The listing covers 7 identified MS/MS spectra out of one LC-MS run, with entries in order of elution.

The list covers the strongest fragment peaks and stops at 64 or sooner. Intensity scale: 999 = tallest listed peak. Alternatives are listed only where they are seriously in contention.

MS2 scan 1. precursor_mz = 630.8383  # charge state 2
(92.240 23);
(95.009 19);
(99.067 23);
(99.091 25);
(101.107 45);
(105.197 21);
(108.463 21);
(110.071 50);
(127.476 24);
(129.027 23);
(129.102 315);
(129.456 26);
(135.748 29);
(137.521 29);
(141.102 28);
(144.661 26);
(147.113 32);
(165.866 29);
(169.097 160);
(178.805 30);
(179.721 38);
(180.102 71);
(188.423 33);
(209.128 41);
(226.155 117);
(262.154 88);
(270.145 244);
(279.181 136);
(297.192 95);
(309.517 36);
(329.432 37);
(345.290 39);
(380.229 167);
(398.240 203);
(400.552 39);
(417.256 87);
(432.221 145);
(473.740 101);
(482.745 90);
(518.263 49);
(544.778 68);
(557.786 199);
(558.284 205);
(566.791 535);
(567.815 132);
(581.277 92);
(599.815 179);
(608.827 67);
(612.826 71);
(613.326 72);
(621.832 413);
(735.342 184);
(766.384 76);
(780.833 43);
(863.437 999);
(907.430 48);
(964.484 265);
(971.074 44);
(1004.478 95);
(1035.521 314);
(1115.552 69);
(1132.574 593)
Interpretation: KPATPGYENRK (confidence 99%)
Matched intensity: 75%; Stretches of unproven order: G6-E8, N9-R10
Ion assignments:
(92.240 23) = n/a;
(95.009 19) = n/a;
(99.067 23) = n/a;
(99.091 25) = n/a;
(101.107 45) = a1;
(105.197 21) = n/a;
(108.463 21) = n/a;
(110.071 50) = n/a;
(127.476 24) = n/a;
(129.027 23) = n/a;
(129.102 315) = y1-H2O;
(129.456 26) = n/a;
(135.748 29) = n/a;
(137.521 29) = n/a;
(141.102 28) = int. PA-CO;
(144.661 26) = n/a;
(147.113 32) = y1;
(165.866 29) = n/a;
(169.097 160) = int. PA;
(178.805 30) = n/a;
(179.721 38) = n/a;
(180.102 71) = n/a;
(188.423 33) = n/a;
(209.128 41) = b2-NH3;
(226.155 117) = b2;
(262.154 88) = n/a;
(270.145 244) = int. PAT;
(279.181 136) = b3-H2O;
(297.192 95) = b3;
(309.517 36) = n/a;
(329.432 37) = n/a;
(345.290 39) = n/a;
(380.229 167) = b4-H2O;
(398.240 203) = b4;
(400.552 39) = n/a;
(417.256 87) = y3;
(432.221 145) = y7++;
(473.740 101) = y8-H2O++;
(482.745 90) = y8++;
(518.263 49) = y9++;
(544.778 68) = n/a;
(557.786 199) = b10++;
(558.284 205) = b10++ iso1;
(566.791 535) = y10++;
(567.815 132) = n/a;
(581.277 92) = n/a;
(599.815 179) = n/a;
(608.827 67) = n/a;
(612.826 71) = n/a;
(613.326 72) = n/a;
(621.832 413) = p-H2O++;
(735.342 184) = n/a;
(766.384 76) = y6;
(780.833 43) = n/a;
(863.437 999) = y7;
(907.430 48) = n/a;
(964.484 265) = y8;
(971.074 44) = n/a;
(1004.478 95) = n/a;
(1035.521 314) = y9;
(1115.552 69) = y10-NH3;
(1132.574 593) = y10

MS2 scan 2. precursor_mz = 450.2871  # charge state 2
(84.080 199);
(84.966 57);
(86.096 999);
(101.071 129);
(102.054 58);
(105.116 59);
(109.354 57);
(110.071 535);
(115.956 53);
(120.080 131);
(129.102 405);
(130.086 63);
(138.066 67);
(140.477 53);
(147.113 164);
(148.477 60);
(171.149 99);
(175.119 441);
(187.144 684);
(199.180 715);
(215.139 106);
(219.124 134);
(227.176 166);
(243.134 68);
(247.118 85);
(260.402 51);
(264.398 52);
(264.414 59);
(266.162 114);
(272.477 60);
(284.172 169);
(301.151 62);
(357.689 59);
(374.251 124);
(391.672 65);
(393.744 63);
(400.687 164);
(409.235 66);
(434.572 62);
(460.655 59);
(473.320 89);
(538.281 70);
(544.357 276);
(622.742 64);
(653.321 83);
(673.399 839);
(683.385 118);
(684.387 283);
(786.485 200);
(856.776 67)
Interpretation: IIEAVAKR (confidence 99%)
Matched intensity: 49%; From protein: Beta-ketoacyl-[acyl-carrier-protein] synthase III (fabH, A0A2A6EH02); Location: 263-270; Stretches of unproven order: A6-K7
Ion assignments:
(84.080 199) = imm K-NH3;
(84.966 57) = n/a;
(86.096 999) = imm L/I;
(101.071 129) = n/a;
(102.054 58) = imm E;
(105.116 59) = n/a;
(109.354 57) = n/a;
(110.071 535) = n/a;
(115.956 53) = n/a;
(120.080 131) = n/a;
(129.102 405) = n/a;
(130.086 63) = n/a;
(138.066 67) = n/a;
(140.477 53) = n/a;
(147.113 164) = n/a;
(148.477 60) = n/a;
(171.149 99) = n/a;
(175.119 441) = y1;
(187.144 684) = n/a;
(199.180 715) = a2;
(215.139 106) = int. IE-CO;
(219.124 134) = n/a;
(227.176 166) = b2;
(243.134 68) = int. IE;
(247.118 85) = n/a;
(260.402 51) = n/a;
(264.398 52) = n/a;
(264.414 59) = n/a;
(266.162 114) = n/a;
(272.477 60) = n/a;
(284.172 169) = n/a;
(301.151 62) = n/a;
(357.689 59) = n/a;
(374.251 124) = y3;
(391.672 65) = n/a;
(393.744 63) = y7++;
(400.687 164) = n/a;
(409.235 66) = n/a;
(434.572 62) = n/a;
(460.655 59) = n/a;
(473.320 89) = y4;
(538.281 70) = n/a;
(544.357 276) = y5;
(622.742 64) = n/a;
(653.321 83) = n/a;
(673.399 839) = y6;
(683.385 118) = n/a;
(684.387 283) = n/a;
(786.485 200) = y7;
(856.776 67) = n/a

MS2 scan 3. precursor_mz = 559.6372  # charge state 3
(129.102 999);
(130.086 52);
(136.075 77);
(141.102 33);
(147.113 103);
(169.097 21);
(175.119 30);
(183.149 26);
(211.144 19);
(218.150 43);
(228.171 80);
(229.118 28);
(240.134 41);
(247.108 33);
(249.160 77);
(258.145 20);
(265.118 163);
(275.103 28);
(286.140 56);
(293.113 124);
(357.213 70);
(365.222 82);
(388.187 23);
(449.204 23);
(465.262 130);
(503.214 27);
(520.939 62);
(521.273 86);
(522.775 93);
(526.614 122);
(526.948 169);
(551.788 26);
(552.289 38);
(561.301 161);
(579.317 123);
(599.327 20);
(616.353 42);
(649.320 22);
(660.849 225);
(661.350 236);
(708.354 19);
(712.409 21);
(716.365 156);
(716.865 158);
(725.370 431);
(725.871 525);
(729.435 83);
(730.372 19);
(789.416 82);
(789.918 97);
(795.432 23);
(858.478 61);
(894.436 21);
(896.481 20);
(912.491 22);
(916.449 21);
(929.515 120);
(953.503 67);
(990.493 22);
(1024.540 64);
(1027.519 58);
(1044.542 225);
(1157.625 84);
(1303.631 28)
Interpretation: VKEYIDAELRQNAK (confidence 99%)
Matched intensity: 83%; From protein: Transcription termination/antitermination protein NusG (nusG, A0A0H5B8A8); Location: 21-34; Stretches of unproven order: R10-N12
Ion assignments:
(129.102 999) = y1-H2O;
(130.086 52) = y1-NH3;
(136.075 77) = imm Y;
(141.102 33) = n/a;
(147.113 103) = y1;
(169.097 21) = n/a;
(175.119 30) = n/a;
(183.149 26) = n/a;
(211.144 19) = b2-NH3;
(218.150 43) = y2;
(228.171 80) = b2;
(229.118 28) = int. ID;
(240.134 41) = int. KE-H2O;
(247.108 33) = n/a;
(249.160 77) = n/a;
(258.145 20) = int. KE;
(265.118 163) = int. EY-CO;
(275.103 28) = int. EY-H2O;
(286.140 56) = n/a;
(293.113 124) = int. EY;
(357.213 70) = b3;
(365.222 82) = y6++;
(388.187 23) = n/a;
(449.204 23) = n/a;
(465.262 130) = y8++;
(503.214 27) = n/a;
(520.939 62) = n/a;
(521.273 86) = n/a;
(522.775 93) = y9++;
(526.614 122) = y13+++;
(526.948 169) = y13+++ iso1;
(551.788 26) = n/a;
(552.289 38) = n/a;
(561.301 161) = n/a;
(579.317 123) = y10++;
(599.327 20) = y5-NH3;
(616.353 42) = y5;
(649.320 22) = n/a;
(660.849 225) = y11++;
(661.350 236) = y11++ iso1;
(708.354 19) = n/a;
(712.409 21) = y6-NH3;
(716.365 156) = y12-H2O++;
(716.865 158) = y12-H2O++ iso1;
(725.370 431) = y12++;
(725.871 525) = y12++ iso1;
(729.435 83) = y6;
(730.372 19) = n/a;
(789.416 82) = y13++;
(789.918 97) = y13++ iso1;
(795.432 23) = n/a;
(858.478 61) = y7;
(894.436 21) = n/a;
(896.481 20) = n/a;
(912.491 22) = y8-NH3;
(916.449 21) = n/a;
(929.515 120) = y8;
(953.503 67) = n/a;
(990.493 22) = n/a;
(1024.540 64) = n/a;
(1027.519 58) = y9-NH3;
(1044.542 225) = y9;
(1157.625 84) = y10;
(1303.631 28) = n/a

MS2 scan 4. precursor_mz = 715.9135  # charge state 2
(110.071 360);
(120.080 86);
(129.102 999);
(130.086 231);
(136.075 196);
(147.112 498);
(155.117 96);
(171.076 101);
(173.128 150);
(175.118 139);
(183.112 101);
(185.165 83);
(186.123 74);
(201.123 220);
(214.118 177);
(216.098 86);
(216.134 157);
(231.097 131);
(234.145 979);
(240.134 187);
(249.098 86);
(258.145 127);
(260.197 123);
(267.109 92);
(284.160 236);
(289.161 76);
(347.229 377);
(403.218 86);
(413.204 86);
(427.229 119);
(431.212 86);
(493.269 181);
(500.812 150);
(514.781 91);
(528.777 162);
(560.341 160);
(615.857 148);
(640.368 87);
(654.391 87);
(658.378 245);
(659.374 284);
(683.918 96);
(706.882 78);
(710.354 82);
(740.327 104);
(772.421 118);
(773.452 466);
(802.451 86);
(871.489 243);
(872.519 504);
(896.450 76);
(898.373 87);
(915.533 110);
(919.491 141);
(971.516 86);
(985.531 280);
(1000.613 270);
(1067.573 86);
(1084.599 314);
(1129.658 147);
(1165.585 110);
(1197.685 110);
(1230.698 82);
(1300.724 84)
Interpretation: LSTEKVNVNVISK (confidence 99%)
Matched intensity: 74%; From protein: Translation initiation factor IF-2 (infB, A0A2D3LIT6); Location: 785-797; Stretches of unproven order: none
Ion assignments:
(110.071 360) = n/a;
(120.080 86) = n/a;
(129.102 999) = y1-H2O;
(130.086 231) = y1-NH3;
(136.075 196) = n/a;
(147.112 498) = y1;
(155.117 96) = n/a;
(171.076 101) = n/a;
(173.128 150) = a2;
(175.118 139) = n/a;
(183.112 101) = b2-H2O;
(185.165 83) = n/a;
(186.123 74) = n/a;
(201.123 220) = b2;
(214.118 177) = int. VN;
(216.098 86) = n/a;
(216.134 157) = y2-H2O;
(231.097 131) = int. TE;
(234.145 979) = y2;
(240.134 187) = int. EK-H2O;
(249.098 86) = n/a;
(258.145 127) = int. EK;
(260.197 123) = n/a;
(267.109 92) = n/a;
(284.160 236) = b3-H2O;
(289.161 76) = n/a;
(347.229 377) = y3;
(403.218 86) = a4;
(413.204 86) = b4-H2O;
(427.229 119) = int. VNVN;
(431.212 86) = b4;
(493.269 181) = b9++;
(500.812 150) = y9++;
(514.781 91) = n/a;
(528.777 162) = n/a;
(560.341 160) = y5;
(615.857 148) = y11++;
(640.368 87) = b6-H2O;
(654.391 87) = n/a;
(658.378 245) = b6;
(659.374 284) = y12++;
(683.918 96) = n/a;
(706.882 78) = n/a;
(710.354 82) = n/a;
(740.327 104) = n/a;
(772.421 118) = b7;
(773.452 466) = y7;
(802.451 86) = n/a;
(871.489 243) = b8;
(872.519 504) = y8;
(896.450 76) = n/a;
(898.373 87) = n/a;
(915.533 110) = n/a;
(919.491 141) = n/a;
(971.516 86) = n/a;
(985.531 280) = b9;
(1000.613 270) = y9;
(1067.573 86) = b10-NH3;
(1084.599 314) = b10;
(1129.658 147) = y10;
(1165.585 110) = n/a;
(1197.685 110) = b11;
(1230.698 82) = y11;
(1300.724 84) = n/a
Probably co-isolated: KGQTVIYEHLLK (2+), giving 186.123 = b2; 260.197 = y2; 802.451 = y6; 915.533 = y7; 919.491 = b8; 1300.724 = y11

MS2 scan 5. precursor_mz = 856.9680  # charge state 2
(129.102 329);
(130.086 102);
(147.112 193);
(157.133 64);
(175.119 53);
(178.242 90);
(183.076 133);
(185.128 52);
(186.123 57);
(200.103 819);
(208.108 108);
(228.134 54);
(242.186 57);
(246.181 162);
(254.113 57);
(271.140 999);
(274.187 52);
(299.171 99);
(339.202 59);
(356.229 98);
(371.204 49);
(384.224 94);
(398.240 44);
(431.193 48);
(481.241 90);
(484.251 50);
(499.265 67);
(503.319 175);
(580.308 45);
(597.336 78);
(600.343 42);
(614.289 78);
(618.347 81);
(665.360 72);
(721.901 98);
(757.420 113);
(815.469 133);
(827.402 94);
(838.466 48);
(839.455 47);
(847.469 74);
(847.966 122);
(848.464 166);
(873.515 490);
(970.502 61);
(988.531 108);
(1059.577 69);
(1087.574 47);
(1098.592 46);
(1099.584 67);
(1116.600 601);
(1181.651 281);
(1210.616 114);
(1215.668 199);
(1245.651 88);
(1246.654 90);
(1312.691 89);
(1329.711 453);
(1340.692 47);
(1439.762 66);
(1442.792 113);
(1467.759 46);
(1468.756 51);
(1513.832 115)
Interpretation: AQAINVGADVRDGSIVK (confidence 99%)
Matched intensity: 78%; Stretches of unproven order: A1-Q2, A8-D9, V10-R11, G13-I15
Ion assignments:
(129.102 329) = y1-H2O;
(130.086 102) = y1-NH3;
(147.112 193) = y1;
(157.133 64) = int. AI-CO;
(175.119 53) = n/a;
(178.242 90) = n/a;
(183.076 133) = b2-NH3;
(185.128 52) = int. AI;
(186.123 57) = n/a;
(200.103 819) = b2;
(208.108 108) = n/a;
(228.134 54) = int. IN;
(242.186 57) = n/a;
(246.181 162) = y2;
(254.113 57) = b3-NH3;
(271.140 999) = b3;
(274.187 52) = n/a;
(299.171 99) = int. AIN;
(339.202 59) = n/a;
(356.229 98) = a4;
(371.204 49) = int. DVR;
(384.224 94) = b4;
(398.240 44) = int. AINV;
(431.193 48) = n/a;
(481.241 90) = b5-NH3;
(484.251 50) = n/a;
(499.265 67) = n/a;
(503.319 175) = y5;
(580.308 45) = b6-NH3;
(597.336 78) = b6;
(600.343 42) = n/a;
(614.289 78) = n/a;
(618.347 81) = y6;
(665.360 72) = y13++;
(721.901 98) = y14++;
(757.420 113) = y15++;
(815.469 133) = n/a;
(827.402 94) = n/a;
(838.466 48) = n/a;
(839.455 47) = n/a;
(847.469 74) = n/a;
(847.966 122) = p-H2O++;
(848.464 166) = p-H2O++ iso1;
(873.515 490) = y8;
(970.502 61) = n/a;
(988.531 108) = n/a;
(1059.577 69) = y10;
(1087.574 47) = n/a;
(1098.592 46) = y11-H2O;
(1099.584 67) = n/a;
(1116.600 601) = y11;
(1181.651 281) = n/a;
(1210.616 114) = b12;
(1215.668 199) = y12;
(1245.651 88) = n/a;
(1246.654 90) = n/a;
(1312.691 89) = y13-NH3;
(1329.711 453) = y13;
(1340.692 47) = n/a;
(1439.762 66) = a15;
(1442.792 113) = y14;
(1467.759 46) = b15;
(1468.756 51) = b15 iso1;
(1513.832 115) = y15

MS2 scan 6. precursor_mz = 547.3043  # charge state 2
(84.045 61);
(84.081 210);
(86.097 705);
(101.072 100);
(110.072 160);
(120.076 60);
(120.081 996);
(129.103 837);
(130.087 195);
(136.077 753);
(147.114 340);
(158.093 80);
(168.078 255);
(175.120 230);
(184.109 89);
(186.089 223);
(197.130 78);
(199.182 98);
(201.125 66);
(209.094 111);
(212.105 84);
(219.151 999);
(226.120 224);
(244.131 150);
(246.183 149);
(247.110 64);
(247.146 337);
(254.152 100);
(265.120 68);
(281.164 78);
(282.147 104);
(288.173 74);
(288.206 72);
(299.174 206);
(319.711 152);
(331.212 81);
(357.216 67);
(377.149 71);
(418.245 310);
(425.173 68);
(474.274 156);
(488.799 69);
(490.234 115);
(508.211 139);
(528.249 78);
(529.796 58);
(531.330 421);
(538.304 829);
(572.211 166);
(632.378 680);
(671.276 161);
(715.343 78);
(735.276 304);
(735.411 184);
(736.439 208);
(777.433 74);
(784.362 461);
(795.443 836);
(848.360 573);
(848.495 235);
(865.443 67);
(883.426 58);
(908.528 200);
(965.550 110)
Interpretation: QGIYTLSGVR (confidence 99%)
Matched intensity: 46%; Stretches of unproven order: G8-V9
Ion assignments:
(84.045 61) = imm Q-NH3;
(84.081 210) = n/a;
(86.097 705) = imm L/I;
(101.072 100) = a1;
(110.072 160) = n/a;
(120.076 60) = n/a;
(120.081 996) = n/a;
(129.103 837) = n/a;
(130.087 195) = n/a;
(136.077 753) = imm Y;
(147.114 340) = n/a;
(158.093 80) = a2;
(168.078 255) = b2-H2O;
(175.120 230) = y1;
(184.109 89) = n/a;
(186.089 223) = b2;
(197.130 78) = n/a;
(199.182 98) = n/a;
(201.125 66) = int. LS;
(209.094 111) = n/a;
(212.105 84) = n/a;
(219.151 999) = n/a;
(226.120 224) = int. SGV-H2O;
(244.131 150) = int. SGV;
(246.183 149) = n/a;
(247.110 64) = int. YT-H2O;
(247.146 337) = n/a;
(254.152 100) = n/a;
(265.120 68) = int. YT;
(281.164 78) = b3-H2O;
(282.147 104) = b3-NH3;
(288.173 74) = n/a;
(288.206 72) = n/a;
(299.174 206) = b3;
(319.711 152) = n/a;
(331.212 81) = y3;
(357.216 67) = int. LSGV;
(377.149 71) = n/a;
(418.245 310) = y4;
(425.173 68) = n/a;
(474.274 156) = y9-H2O++;
(488.799 69) = n/a;
(490.234 115) = n/a;
(508.211 139) = n/a;
(528.249 78) = n/a;
(529.796 58) = n/a;
(531.330 421) = y5;
(538.304 829) = p-H2O++;
(572.211 166) = n/a;
(632.378 680) = y6;
(671.276 161) = n/a;
(715.343 78) = n/a;
(735.276 304) = n/a;
(735.411 184) = n/a;
(736.439 208) = n/a;
(777.433 74) = y7-H2O;
(784.362 461) = n/a;
(795.443 836) = y7;
(848.360 573) = n/a;
(848.495 235) = n/a;
(865.443 67) = n/a;
(883.426 58) = n/a;
(908.528 200) = y8;
(965.550 110) = y9

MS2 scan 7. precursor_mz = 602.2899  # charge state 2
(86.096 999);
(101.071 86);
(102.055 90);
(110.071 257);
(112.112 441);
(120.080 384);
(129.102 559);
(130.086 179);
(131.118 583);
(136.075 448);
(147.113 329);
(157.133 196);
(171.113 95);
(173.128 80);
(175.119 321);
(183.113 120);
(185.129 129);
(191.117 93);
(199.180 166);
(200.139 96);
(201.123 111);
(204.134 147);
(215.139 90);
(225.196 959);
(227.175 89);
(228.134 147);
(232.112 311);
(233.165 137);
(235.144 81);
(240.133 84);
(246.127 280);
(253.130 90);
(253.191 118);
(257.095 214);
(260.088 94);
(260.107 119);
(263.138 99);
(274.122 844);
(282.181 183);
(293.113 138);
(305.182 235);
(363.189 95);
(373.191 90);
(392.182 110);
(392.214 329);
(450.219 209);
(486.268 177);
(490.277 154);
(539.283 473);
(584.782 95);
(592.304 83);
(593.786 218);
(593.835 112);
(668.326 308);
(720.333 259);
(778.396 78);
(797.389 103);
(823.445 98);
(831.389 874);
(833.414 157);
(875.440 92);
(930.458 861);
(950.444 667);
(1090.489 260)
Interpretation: LC[Carbamidomethyl]VYEFSTGK (confidence 99%)
Matched intensity: 53%; Stretches of unproven order: none
Ion assignments:
(86.096 999) = imm L/I;
(101.071 86) = n/a;
(102.055 90) = imm E;
(110.071 257) = n/a;
(112.112 441) = n/a;
(120.080 384) = imm F;
(129.102 559) = y1-H2O;
(130.086 179) = y1-NH3;
(131.118 583) = n/a;
(136.075 448) = imm Y;
(147.113 329) = y1;
(157.133 196) = n/a;
(171.113 95) = n/a;
(173.128 80) = n/a;
(175.119 321) = n/a;
(183.113 120) = n/a;
(185.129 129) = n/a;
(191.117 93) = n/a;
(199.180 166) = n/a;
(200.139 96) = n/a;
(201.123 111) = n/a;
(204.134 147) = y2;
(215.139 90) = n/a;
(225.196 959) = n/a;
(227.175 89) = n/a;
(228.134 147) = n/a;
(232.112 311) = int. C[Carbamidomethyl]V-CO;
(233.165 137) = n/a;
(235.144 81) = int. VY-CO;
(240.133 84) = n/a;
(246.127 280) = a2;
(253.130 90) = n/a;
(253.191 118) = n/a;
(257.095 214) = n/a;
(260.088 94) = n/a;
(260.107 119) = int. C[Carbamidomethyl]V;
(263.138 99) = int. VY;
(274.122 844) = b2;
(282.181 183) = n/a;
(293.113 138) = int. YE;
(305.182 235) = y3;
(363.189 95) = n/a;
(373.191 90) = b3;
(392.182 110) = int. VYE;
(392.214 329) = y4;
(450.219 209) = n/a;
(486.268 177) = n/a;
(490.277 154) = n/a;
(539.283 473) = y5;
(584.782 95) = n/a;
(592.304 83) = n/a;
(593.786 218) = n/a;
(593.835 112) = n/a;
(668.326 308) = y6;
(720.333 259) = n/a;
(778.396 78) = n/a;
(797.389 103) = n/a;
(823.445 98) = n/a;
(831.389 874) = y7;
(833.414 157) = n/a;
(875.440 92) = n/a;
(930.458 861) = y8;
(950.444 667) = n/a;
(1090.489 260) = y9

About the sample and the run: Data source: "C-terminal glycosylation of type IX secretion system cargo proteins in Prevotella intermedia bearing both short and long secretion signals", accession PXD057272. The sample analysed here came from Prevotella intermedia ATCC 25611 = DSM 20706. Sample details: strain: ATCC 25611; medium: brain-heart infusion and tryptic soy broth with hemin, vitamin K and cysteine; time: 24 h growth. Protease used: trypsin. The measurements were made on Orbitrap Fusion Lumos.